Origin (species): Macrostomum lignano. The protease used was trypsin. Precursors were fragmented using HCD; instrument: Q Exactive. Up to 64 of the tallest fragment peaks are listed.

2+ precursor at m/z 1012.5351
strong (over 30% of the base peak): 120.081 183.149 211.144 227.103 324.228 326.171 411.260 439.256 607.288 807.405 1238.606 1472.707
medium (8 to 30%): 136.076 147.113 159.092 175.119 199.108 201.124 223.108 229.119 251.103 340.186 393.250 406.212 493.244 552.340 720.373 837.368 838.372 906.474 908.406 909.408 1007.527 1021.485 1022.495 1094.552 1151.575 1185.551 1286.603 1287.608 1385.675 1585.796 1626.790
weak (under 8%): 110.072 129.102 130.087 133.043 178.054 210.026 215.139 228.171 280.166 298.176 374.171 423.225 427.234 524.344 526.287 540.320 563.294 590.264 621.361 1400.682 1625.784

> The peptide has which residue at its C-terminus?
Lysine [K].

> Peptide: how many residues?
Length: 19 residues.

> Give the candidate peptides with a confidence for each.
DLPILSFSGSTVSINSC(cam)VK
Posterior probability: 0.90
Next best: none close

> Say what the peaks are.
120.08 -> immonium F, 129.10 -> y1-H2O+, 130.09 -> y1-NH3+, 133.04 -> immonium C(cam), 147.11 -> y1+, 183.15 -> int(LP-CO), 201.12 -> a2+, 211.14 -> int(LP), 228.17 -> y2-H2O+, 229.12 -> b2+, 298.18 -> a3+, 324.23 -> int(LPI), 326.17 -> b3+, 406.21 -> y3+, 411.26 -> a4+, 439.26 -> b4+, 493.24 -> y4+, 524.34 -> a5+, 552.34 -> b5+, 590.26 -> y5-NH3+, 607.29 -> y5+, 621.36 -> b6-H2O+, 720.37 -> y6+, 807.41 -> y7+, 906.47 -> y8+, 1007.53 -> y9+, 1094.55 -> y10+, 1151.58 -> y11+, 1238.61 -> y12+, 1385.68 -> y13+, 1472.71 -> y14+, 1585.80 -> y15+

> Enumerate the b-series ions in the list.
b2, b3, b4 and b5.

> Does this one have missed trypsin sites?
Missed cleavages: none.

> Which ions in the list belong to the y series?
y1, y3, y4, y5, y6, y7, y8, y9, y10, y11, y12, y13, y14 and y15.

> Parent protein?
WSC domain-containing protein (BOX15_Mlig032065g1, A0A267G580), residues 556 to 574 (shared; other genes: 4).